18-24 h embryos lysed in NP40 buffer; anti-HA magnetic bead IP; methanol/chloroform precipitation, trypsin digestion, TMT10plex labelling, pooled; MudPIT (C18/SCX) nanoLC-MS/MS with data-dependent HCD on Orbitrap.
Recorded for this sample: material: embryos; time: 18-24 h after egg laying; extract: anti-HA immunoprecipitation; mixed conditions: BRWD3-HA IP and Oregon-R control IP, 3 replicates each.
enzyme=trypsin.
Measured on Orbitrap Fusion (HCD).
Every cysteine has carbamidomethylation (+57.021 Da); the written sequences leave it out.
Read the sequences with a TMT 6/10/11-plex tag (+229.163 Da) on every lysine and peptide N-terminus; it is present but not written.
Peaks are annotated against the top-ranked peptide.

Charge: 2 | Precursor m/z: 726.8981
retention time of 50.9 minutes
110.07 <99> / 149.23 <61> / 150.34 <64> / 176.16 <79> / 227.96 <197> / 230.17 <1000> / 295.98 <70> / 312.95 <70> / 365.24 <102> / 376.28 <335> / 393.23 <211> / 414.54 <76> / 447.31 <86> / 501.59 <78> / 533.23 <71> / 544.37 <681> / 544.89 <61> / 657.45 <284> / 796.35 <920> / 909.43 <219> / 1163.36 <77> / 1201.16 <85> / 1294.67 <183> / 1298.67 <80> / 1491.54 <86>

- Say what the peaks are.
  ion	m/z
y1 +K	376.28
y2 +A	447.31
y3 +P	544.37
y4 +I	657.45
b1 +Y	393.23
b4 +QCD	796.35
b5 +I	909.43
a1	365.24
tag ion	230.17

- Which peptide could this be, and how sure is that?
  YQCDIPAK
Certainty: 0.99
Could also be: -

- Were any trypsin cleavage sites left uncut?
  Count: 0.